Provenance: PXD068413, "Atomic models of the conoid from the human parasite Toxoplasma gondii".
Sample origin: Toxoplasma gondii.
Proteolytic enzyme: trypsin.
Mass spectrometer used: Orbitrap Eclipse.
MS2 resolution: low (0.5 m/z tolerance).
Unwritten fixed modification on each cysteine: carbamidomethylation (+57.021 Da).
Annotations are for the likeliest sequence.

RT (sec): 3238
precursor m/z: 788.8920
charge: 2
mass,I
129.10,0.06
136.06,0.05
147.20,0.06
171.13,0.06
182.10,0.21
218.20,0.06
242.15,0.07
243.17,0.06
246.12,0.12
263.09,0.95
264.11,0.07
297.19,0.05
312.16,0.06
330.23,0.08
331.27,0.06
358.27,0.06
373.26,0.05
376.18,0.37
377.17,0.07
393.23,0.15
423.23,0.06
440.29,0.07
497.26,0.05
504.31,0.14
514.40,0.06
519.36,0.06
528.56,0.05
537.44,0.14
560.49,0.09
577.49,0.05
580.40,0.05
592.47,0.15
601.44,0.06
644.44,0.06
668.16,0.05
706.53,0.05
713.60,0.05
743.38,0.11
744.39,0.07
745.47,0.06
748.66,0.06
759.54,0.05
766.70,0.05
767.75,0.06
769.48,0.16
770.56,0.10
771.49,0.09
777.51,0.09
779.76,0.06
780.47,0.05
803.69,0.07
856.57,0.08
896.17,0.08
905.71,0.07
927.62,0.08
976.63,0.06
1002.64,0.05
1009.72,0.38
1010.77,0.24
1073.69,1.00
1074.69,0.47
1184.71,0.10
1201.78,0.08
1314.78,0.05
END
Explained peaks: y1-H2O (129.10) | y1 (147.20) | y2 (218.20) | b2-NH3 (246.12) | b2 (263.09) | b3-H2O (358.27) | b3 (376.18) | b3 M+1 (377.17) | b4 (504.31) | y10(2+) (537.44) | y5-NH3 (560.49) | y5 (577.49) | y11-H2O(2+) (592.47) | a6 (644.44) | y6 (706.53) | y7-H2O (759.54) | y7 (777.51) | y8 (905.71) | y9 (976.63) | y10 (1073.69) | y10 M+1 (1074.69) | y11-NH3 (1184.71) | y11 (1201.78) | y12 (1314.78)
Peptide call: DM[+15.9949]IQPAQAEM[+15.9949]VLAK
Match probability: 0.99
Next best: n/a
Modifications: oxidation on M2 and oxidation on M10 | Elemental formula: C66H113N17O23S2 | Calculated mass: 1575.7637 Da | Error: +3.7 ppm | Share of listed intensity explained: 57% | Cleavages seen: 10 of 13 | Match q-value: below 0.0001 | Protein match: Hit family protein involved in cell-cycle regulation, putative (TGME49_243580, A0A125YTN6) | Residues: 258-271 | Taxon: Toxoplasma gondii | Measured neutral mass: 1575.769 Da | Residues the ladder does not order: D1-M2, M10-L12